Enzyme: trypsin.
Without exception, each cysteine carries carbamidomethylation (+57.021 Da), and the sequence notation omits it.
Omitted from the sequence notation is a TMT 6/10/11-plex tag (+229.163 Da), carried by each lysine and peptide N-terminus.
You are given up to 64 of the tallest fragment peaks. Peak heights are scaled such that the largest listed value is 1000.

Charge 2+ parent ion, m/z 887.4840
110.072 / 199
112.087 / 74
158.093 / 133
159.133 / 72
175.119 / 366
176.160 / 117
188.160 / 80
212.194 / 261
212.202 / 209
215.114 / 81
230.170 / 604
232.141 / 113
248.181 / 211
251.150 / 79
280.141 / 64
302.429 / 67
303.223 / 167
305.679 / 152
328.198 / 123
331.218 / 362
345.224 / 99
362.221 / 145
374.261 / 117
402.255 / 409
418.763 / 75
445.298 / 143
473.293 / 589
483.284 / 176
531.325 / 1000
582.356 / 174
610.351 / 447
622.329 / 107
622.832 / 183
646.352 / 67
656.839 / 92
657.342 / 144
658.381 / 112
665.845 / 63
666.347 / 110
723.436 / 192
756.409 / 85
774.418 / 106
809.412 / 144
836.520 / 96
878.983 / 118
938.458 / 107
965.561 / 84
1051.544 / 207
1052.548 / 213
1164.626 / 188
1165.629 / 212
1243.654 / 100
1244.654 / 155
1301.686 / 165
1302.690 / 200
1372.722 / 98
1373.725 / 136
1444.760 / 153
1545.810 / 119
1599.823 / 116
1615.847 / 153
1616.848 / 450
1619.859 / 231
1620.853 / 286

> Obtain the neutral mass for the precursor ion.
1772.953 Da, the result of (m/z minus 1.00728) times 2.

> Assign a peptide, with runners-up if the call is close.
TAAHLLEYDSVLGR
Confidence: confident
Other possibilities: none

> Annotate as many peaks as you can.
{"531.325": "y5", "230.170": "tag ion", "473.293": "b3", "610.351": "b4", "402.255": "b2", "175.119": "y1", "331.218": "b1", "1052.548": "y9 iso1", "1165.629": "y10 iso1", "1051.544": "y9", "1302.690": "y11 iso1", "110.072": "imm H", "723.436": "b5", "1164.626": "y10", "483.284": "b7²⁺", "582.356": "a4", "303.223": "a1", "1301.686": "y11", "657.342": "b10-H2O²⁺ iso1", "809.412": "y7", "445.298": "a3", "1373.725": "y12 iso1", "158.093": "y1-NH3", "328.198": "y3-NH3", "878.983": "parent-NH3²⁺", "374.261": "a2", "232.141": "y2", "622.329": "b9²⁺", "938.458": "y8", "1243.654": "b9", "345.224": "y3", "1372.722": "y12", "836.520": "b6", "656.839": "b10-H2O²⁺", "965.561": "b7", "215.114": "y2-NH3", "251.150": "int(HL)", "112.087": "imm R-NH3", "646.352": "y6", "280.141": "int(AAH)", "665.845": "b10²⁺"}